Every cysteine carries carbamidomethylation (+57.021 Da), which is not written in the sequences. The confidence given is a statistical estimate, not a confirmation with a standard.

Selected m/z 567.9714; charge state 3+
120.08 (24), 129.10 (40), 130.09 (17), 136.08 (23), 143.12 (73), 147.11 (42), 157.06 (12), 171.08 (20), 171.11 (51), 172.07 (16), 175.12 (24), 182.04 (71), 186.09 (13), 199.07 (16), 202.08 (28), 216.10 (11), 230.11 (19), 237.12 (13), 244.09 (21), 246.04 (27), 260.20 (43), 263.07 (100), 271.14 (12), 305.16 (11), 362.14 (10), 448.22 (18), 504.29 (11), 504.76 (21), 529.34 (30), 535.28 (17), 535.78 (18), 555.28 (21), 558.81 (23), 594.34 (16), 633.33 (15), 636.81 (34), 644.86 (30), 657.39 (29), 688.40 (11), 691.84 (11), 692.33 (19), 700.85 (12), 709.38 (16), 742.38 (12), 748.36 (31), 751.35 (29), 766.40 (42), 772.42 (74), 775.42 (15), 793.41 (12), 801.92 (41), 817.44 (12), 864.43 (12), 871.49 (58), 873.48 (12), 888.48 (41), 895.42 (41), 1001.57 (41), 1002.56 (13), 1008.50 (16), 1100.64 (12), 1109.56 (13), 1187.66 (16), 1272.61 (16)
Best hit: VANETSVIAEKANDIK
Assignment confidence: 0.99
Modified residues: none
Monoisotopic mass: 1700.8945 Da
Cleavages seen: 12 of 15
Protein: YtxH domain-containing protein (DW712_04500, A0A139KM07)
Residues: 71-86
Protein's organism: Bacteroides intestinalis
Assigned peaks:
mz,ion
143.12,a2
171.11,b2
260.20,y2
766.40,y14(2+)
147.11,y1
801.92,y15(2+)
1001.57,y9
888.48,y8
129.10,y1-18
644.86,y12(2+)
130.09,y1-17
1187.66,y11
594.34,y11(2+)
709.38,y13(2+)
793.41,y15-17(2+)
1100.64,y10
817.44,y7
688.40,y6
Further peaks fit a co-eluting peptide: SNTQYTLFDESKNR (3+, m/z 568.27): y1 175.12, b2 202.08, y4 504.29, y5 633.33, y6 748.36, y7 895.42, y8 1008.50, y9 1109.56

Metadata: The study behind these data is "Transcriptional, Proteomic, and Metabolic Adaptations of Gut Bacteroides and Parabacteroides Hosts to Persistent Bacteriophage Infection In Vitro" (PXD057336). Peptides were produced with trypsin as the protease. Tandem mass spectra were obtained on Orbitrap Exploris 480 by means of HCD fragmentation.